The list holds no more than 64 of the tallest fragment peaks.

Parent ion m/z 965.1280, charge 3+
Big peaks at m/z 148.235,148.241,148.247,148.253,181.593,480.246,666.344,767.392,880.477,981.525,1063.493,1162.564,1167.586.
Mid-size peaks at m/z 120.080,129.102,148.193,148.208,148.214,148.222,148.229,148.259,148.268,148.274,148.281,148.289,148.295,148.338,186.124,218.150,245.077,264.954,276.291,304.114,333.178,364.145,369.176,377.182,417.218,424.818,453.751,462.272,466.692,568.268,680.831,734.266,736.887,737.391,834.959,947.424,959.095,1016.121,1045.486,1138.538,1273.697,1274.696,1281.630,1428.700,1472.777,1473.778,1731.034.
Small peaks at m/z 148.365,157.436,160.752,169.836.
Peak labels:
Imm-F 120.080
a2 129.102
y2 218.150
int STD 304.114
y3 333.178
y4 480.246
y6 666.344
y7 767.392
y8 880.477
y9 981.525
b10-H2O 1045.486
b10 1063.493
b11 1162.564
y11 1167.586
y12 1281.630
y13 1428.700
Call: GVLGYTEDEVVSTDFNGETLTSVFDAK
Match probability: 90%
Chemical formula: C127H193N29O48 | Calculated mass: 2892.3553 Da | Precursor error: +2.4 ppm | Matched intensity: 39% | Backbone bonds with an ion: 12 of 26

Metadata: The proteins were cleaved with trypsin. Run on Orbitrap Eclipse.